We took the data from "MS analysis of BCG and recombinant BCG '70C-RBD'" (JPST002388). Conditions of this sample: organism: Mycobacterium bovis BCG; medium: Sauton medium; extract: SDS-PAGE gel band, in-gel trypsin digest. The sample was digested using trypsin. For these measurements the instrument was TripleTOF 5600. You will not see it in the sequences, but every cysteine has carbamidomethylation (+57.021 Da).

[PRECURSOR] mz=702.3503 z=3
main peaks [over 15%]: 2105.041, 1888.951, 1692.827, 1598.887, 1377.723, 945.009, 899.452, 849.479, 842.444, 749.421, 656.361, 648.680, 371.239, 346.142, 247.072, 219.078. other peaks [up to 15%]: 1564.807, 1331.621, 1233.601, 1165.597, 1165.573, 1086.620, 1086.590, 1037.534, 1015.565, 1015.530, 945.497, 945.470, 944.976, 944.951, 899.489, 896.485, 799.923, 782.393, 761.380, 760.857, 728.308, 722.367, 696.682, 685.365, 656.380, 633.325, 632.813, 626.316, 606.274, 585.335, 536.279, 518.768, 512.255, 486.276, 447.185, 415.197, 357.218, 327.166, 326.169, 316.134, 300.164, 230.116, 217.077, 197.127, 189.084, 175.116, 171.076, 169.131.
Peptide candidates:
1. TDPVEWLVEHGWAVDPVR [0.99]
Modified residues: none
Chemical formula: C97H141N25O28
Monoisotopic mass: 2104.0378 Da
Mass error: -4.1 ppm
Share of listed intensity explained: 51%
Backbone bonds with an ion: 15 of 17
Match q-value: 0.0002
Measured neutral mass: 2104.029 Da
Assignments:
ion	m/z
y(1)	175.116
a(2)	189.084
b(2)	217.077
int(PVE)	326.169
y(3)	371.239
int(VEW)	415.197
y(4)	486.276
int(PVEW)	512.255
y(9)^2	518.768
y(5)	585.335
y(11)^2	632.813
y(11)^2 isotope	633.325
y(6)	656.380
precursor-17^3	696.682
b(6)	728.308
b(13)^2	760.857
y(13)^2	782.393
y(7)	842.444
y(15)^2	896.485
y(8)	899.489
y(16)^2	944.976
y(16)^2 isotope	945.470
y(10)	1165.573
y(12)	1377.723
y(14)	1692.827
y(16)	1888.951
precursor	2105.041